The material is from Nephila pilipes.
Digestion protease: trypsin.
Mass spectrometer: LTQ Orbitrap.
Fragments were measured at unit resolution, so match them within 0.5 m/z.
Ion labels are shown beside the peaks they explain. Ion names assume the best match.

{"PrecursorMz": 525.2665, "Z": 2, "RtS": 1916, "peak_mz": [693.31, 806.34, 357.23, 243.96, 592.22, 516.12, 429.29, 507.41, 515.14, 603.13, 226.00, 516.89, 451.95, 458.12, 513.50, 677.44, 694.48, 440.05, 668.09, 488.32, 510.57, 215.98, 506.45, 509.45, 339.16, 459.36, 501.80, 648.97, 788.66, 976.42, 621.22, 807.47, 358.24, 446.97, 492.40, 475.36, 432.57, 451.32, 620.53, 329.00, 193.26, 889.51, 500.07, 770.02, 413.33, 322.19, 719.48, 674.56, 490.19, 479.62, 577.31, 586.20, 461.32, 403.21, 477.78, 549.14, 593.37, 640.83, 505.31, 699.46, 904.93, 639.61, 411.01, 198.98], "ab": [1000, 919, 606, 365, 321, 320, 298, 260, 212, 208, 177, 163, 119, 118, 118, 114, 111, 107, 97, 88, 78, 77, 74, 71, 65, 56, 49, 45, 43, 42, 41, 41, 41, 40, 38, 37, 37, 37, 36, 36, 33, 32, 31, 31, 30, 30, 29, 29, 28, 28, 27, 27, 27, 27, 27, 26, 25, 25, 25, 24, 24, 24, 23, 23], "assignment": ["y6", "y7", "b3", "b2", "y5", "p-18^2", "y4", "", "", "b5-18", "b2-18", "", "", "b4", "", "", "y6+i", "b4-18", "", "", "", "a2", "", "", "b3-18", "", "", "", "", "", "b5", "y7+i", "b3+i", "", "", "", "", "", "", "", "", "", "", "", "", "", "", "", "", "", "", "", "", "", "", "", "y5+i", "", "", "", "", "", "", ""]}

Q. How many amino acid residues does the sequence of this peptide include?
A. The peptide is 9 residues long.

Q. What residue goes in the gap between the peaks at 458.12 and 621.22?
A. Gap 163.10: tyrosine (Y), residue mass 163.06.

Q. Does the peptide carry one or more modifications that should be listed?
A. No reportable modification.

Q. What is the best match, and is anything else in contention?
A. NEITYPQGK
Probability: 0.95

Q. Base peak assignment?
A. m/z: 693.31 | Ion: y6 | Description: the last 6 residues (TYPQGK), charge 1+

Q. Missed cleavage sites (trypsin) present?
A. It has none.

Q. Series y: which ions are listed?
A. y4, y5, y6 and y7.